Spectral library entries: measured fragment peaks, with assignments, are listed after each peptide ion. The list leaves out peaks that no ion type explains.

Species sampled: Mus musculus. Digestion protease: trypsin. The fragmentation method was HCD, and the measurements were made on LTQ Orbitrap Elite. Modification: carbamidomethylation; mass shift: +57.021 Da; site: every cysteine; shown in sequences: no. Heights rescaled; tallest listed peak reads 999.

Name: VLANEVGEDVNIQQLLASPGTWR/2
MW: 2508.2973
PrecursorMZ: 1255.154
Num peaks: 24
175.118 269 y1
185.165 141 a2
213.161 88 b2
284.197 102 b3
299.170 90 internal LAN
315.131 145 internal ANE
343.162 129 internal NEV
361.198 99 y2
414.198 97 internal ANEV
428.211 100 internal LANE
510.257 96 b5-NH3
527.283 265 b5
616.320 999 y5
626.352 110 b6
703.351 782 y6
774.387 470 y7
887.472 375 y8
1000.556 135 y9
1001.555 150 y9 13C
1026.513 132 b10
1128.603 168 y10
1483.797 193 y13
1883.941 214 y17
1884.956 415 y17 13C
Est. probability: 99%